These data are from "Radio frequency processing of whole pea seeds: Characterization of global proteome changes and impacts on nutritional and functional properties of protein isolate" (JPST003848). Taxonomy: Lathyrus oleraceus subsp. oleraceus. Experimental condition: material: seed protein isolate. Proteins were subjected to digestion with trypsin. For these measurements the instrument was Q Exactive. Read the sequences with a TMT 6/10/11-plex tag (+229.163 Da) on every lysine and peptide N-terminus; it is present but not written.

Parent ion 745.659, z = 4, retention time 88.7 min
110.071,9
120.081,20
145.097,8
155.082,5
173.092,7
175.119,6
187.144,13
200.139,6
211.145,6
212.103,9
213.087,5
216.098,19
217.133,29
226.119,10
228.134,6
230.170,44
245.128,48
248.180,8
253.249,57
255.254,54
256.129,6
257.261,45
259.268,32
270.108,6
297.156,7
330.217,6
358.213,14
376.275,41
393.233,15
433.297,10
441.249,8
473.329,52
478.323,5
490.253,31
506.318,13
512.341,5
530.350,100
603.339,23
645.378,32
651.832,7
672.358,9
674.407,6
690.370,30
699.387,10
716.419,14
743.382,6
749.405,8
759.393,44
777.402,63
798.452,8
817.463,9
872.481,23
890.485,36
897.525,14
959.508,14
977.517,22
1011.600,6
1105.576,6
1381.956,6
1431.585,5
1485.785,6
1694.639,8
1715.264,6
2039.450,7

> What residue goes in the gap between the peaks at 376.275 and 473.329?
Observed difference: 97.054. Matching residue: proline (P). Residue mass: 97.053.

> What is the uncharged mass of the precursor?
The neutral mass is 2978.607 Da, from (m/z − 1.00728) × 4.

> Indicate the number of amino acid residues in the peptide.
It has 24 residues.

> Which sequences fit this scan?
MELSSLSQTNISLPFITATADGPK
Match confidence: secure

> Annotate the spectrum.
{"immonium F": 120.081, "internal TA-CO": 145.097, "internal GP": 155.082, "internal TA": 173.092, "internal NI-CO": 200.139, "internal LP": 211.145, "internal SQ": 216.098, "internal PF-CO": 217.133, "internal NI": 228.134, "cleaved tag": 230.170, "internal PF": 245.128, "internal DGP": 270.108, "internal LPF": 358.213, "y(1)": 376.275, "y(2)": 473.329, "b(2)": 490.253, "y(3)-H2O": 512.341, "y(3)": 530.350, "b(3)": 603.339, "y(4)": 645.378, "b(4)-H2O": 672.358, "b(4)": 690.370, "y(5)-NH3": 699.387, "y(5)": 716.419, "a(5)": 749.405, "b(5)-H2O": 759.393, "b(5)": 777.402, "y(6)": 817.463, "b(6)-H2O": 872.481, "b(6)": 890.485, "b(7)-H2O": 959.508, "b(7)": 977.517, "b(8)": 1105.576}

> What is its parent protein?
Stromal 70 kDa heat shock-related protein, chloroplastic (HSP70, Q02028, Pisum sativum), residues 332 to 355; it is shared, with other genes numbering 2.

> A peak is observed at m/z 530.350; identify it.
The identity of the m/z 530.350 peak is y(3): the last 3 residues (GPK), charge 1+.

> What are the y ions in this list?
y1, y2, y3, y4, y5 and y6.